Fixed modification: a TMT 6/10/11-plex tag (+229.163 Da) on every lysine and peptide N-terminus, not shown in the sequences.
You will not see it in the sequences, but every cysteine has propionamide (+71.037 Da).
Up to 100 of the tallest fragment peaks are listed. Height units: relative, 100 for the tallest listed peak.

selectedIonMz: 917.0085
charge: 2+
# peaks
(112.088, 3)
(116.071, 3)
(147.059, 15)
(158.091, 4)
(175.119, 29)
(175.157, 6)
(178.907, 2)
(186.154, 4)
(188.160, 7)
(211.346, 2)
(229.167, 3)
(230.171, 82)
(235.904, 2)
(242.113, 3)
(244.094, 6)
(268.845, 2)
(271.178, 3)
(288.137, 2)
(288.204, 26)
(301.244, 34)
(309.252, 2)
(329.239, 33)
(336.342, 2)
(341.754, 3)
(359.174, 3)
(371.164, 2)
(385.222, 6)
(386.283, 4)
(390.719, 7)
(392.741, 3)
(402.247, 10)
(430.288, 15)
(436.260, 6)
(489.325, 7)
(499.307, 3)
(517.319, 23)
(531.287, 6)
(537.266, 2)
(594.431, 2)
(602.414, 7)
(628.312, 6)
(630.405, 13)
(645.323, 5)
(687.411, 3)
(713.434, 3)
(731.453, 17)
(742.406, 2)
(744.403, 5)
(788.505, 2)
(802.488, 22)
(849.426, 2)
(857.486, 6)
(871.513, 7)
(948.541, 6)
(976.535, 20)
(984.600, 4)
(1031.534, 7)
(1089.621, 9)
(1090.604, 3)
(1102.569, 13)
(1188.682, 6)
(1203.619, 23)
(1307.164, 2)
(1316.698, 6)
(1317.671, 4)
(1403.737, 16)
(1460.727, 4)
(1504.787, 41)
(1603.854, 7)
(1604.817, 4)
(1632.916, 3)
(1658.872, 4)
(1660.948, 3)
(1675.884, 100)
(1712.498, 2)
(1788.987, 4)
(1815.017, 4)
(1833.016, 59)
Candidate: VTSLTACLVNQ(deam)NLR
Confidence in the match: 0.95
Mods: deamidation on Q11
Precursor error: -0.2 ppm
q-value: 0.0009
From protein: Thy-1 membrane glycoprotein (Thy1, P01831)
Position in protein: 22-35
Peak assignments: whole tag at 230.171, precursor at 1833.016, y13 at 1504.787, a1 at 301.244, b1 at 329.239, y1 at 175.119, y2 at 288.204, y10 at 1203.619, b3 at 517.319, b6 at 802.488, b7 at 976.535, b5 at 731.453, y12 at 1403.737, b2 at 430.288, b4 at 630.405, y9 at 1102.569, y3 at 402.247, b8 at 1089.621, y8 at 1031.534, a3 at 489.325, y4 at 531.287, b9 at 1188.682, y7 at 857.486, NQ(deam) internal at 244.094, y11 at 1316.698, y3-NH3 at 385.222, y5-NH3 at 628.312, a7 at 948.541, y6 at 744.403, y1-NH3 at 158.091, y2-NH3 at 271.178, b3-H2O at 499.307, ACL internal at 359.174, imm(R-NH3) at 112.088, b5-H2O at 713.434, CL internal at 288.137

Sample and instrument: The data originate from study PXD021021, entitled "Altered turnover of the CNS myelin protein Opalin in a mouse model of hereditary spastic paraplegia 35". In terms of species, the sample is from Mus musculus. The study asks how loss of fatty acid 2-hydroxylase (FA2H), the cause of spastic paraplegia 35, changes the protein make-up of central nervous system myelin. Brain myelin from wild-type and FA2H knockout mice aged 6, 13 and 17 months was compared by TMT-labelled quantitative proteomics. Experimental condition: material: brain myelin; mixed conditions: wild type and FA2H knockout at 6, 13 and 17 months. Proteolytic enzyme: trypsin. Instrument | LTQ Orbitrap Velos. The peak lists were processed by MaxQuant, which moves fragments of known charge to their 1+ m/z.